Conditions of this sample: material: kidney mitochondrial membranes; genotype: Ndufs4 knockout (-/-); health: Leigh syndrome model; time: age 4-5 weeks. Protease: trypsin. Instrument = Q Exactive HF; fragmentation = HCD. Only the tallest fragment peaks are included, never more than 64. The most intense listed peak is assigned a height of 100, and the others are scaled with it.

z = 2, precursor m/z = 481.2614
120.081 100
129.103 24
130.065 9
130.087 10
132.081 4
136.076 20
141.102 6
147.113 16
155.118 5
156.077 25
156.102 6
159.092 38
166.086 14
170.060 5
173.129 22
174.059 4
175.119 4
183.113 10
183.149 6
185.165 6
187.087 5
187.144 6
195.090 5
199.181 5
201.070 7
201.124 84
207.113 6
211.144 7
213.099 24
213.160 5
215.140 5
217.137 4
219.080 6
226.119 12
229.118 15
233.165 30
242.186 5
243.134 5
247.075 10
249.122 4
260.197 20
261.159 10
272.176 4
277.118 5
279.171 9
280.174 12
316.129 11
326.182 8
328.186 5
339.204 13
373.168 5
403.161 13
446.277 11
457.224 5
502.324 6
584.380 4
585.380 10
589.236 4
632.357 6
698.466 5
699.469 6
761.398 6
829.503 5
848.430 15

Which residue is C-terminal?
The residue is lysine (K).

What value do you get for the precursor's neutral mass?
960.508 Da; that is (m/z − 1.00728) times 2.

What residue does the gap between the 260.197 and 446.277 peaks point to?
Observed difference: 186.080. Matching residue: tryptophan (W). Residue mass: 186.079.

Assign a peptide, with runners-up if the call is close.
LSEWWLK (0.99)

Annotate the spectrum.
147.11 is y1+, 260.20 is y2+, 446.28 is y3+, 632.36 is y4+, 761.40 is y5+, 848.43 is y6+, 201.12 is b2+, 129.10 is y1-H2O+, 130.09 is y1-NH3+, 242.19 is y2-H2O+, 183.11 is b2-H2O+, 173.13 is a2+, 403.16 is SEW internal, 159.09 is W immonium